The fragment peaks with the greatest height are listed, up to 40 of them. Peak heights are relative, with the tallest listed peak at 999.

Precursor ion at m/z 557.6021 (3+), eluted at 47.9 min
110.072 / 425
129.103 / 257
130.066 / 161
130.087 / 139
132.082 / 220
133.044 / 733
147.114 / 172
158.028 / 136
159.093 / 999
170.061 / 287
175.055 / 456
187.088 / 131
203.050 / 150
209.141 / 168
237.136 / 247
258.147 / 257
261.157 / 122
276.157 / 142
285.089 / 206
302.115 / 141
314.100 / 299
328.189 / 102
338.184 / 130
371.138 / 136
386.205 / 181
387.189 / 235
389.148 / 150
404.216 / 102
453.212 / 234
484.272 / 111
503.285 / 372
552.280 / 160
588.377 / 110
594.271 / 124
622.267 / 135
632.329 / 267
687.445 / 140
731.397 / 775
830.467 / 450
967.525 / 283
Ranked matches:
1. [+42.0106]-C[+57.0215]WDSIHVVEVQEK, 99%
PTMs: acetylation on the N-terminus and carbamidomethylation on C1
Formula: C73H111N19O24S
Theoretical neutral mass: 1669.7770 Da
Precursor error: +4.5 ppm
Backbone bonds with an ion: 9 of 12
Protein: F-actin-capping protein subunit beta (CAPZB, P47756)
Position in protein: 147-159
Species: Homo sapiens
Residues whose order the peaks leave open: W2-I5
Ion assignments: immonium H = 110.07; y1-H2O = 129.10; y1-NH3 = 130.09; immonium C(cam) = 133.04; y1 = 147.11; immonium W = 159.09; a1 = 175.06; b1 = 203.05; internal HV-CO = 209.14; internal HV = 237.14; y2-H2O = 258.15; y2 = 276.16; internal WD = 302.12; internal VVE = 328.19; internal SIH = 338.18; internal WDS-H2O = 371.14; y3-H2O = 386.21; y3-NH3 = 387.19; internal WDS = 389.15; y3 = 404.22; internal DSIH = 453.21; y8++ = 484.27; y4 = 503.29; y5 = 632.33; y6 = 731.40; y7 = 830.47; y8 = 967.53

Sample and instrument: The sample derives from Homo sapiens. Fragmented using HCD.